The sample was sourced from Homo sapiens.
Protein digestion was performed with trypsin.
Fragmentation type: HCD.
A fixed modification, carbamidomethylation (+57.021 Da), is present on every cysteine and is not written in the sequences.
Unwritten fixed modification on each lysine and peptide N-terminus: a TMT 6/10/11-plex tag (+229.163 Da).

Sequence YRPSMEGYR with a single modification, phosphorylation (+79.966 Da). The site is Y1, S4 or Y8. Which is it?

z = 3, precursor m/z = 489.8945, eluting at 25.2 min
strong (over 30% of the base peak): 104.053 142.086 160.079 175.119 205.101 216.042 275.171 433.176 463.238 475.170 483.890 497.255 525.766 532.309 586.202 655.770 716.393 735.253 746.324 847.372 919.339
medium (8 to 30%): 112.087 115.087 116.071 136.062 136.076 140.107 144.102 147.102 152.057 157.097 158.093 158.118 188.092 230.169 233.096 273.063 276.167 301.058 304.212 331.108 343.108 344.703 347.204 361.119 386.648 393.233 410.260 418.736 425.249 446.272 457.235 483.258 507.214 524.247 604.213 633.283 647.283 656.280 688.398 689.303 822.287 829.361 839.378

Y8 carries the modification: YRPSMEGY[Phospho]R. Ion(s) y3 at 475.170, b7++ at 525.766 and y5 at 735.253: match for Y8, no match for S4. The modification must be on Y8, not on Y1, to fit y3 at 475.170, b7++ at 525.766 and y7 at 919.339.

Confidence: firm
Assignments: 104.053 = imm M, 175.119 = y1, 216.042 = imm Y(ph), 475.170 = y3, 525.766 = b7++, 532.309 = b2-NH3, 483.890 = parent-H2O+++, 586.202 = y4-H2O, 919.339 = y7, 716.393 = b4-NH3, 735.253 = y5, 497.255 = b6++, 275.171 = b2++, 158.093 = y1-NH3, 604.213 = y4, 112.087 = imm R-NH3, 822.287 = y6, 136.076 = imm Y, 457.235 = parent-H3PO4+++, 393.233 = b1, 230.169 = cleaved tag, 647.283 = b8++